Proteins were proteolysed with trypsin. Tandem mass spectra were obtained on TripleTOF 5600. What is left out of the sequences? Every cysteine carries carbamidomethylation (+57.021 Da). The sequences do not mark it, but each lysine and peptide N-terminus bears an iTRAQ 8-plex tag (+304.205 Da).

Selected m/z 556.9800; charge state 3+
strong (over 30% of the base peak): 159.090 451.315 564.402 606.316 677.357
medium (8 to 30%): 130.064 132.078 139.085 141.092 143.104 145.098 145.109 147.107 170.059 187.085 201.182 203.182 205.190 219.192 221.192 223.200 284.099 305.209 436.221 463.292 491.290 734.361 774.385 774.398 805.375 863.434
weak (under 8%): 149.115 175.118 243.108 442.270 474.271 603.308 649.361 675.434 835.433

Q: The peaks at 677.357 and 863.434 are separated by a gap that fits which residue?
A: That is a gap of 186.077, so it matches tryptophan (W) (residue mass 186.079).

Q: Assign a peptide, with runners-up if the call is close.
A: WDAWNQLK
Confidence: 99%

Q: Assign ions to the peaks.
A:
159.090 → Imm-W
243.108 → internal NQ
305.209 → whole tag
451.315 → y1
463.292 → a1
491.290 → b1
564.402 → y2
606.316 → b2
649.361 → a3
675.434 → y3-NH3
677.357 → b3
835.433 → a4
863.434 → b4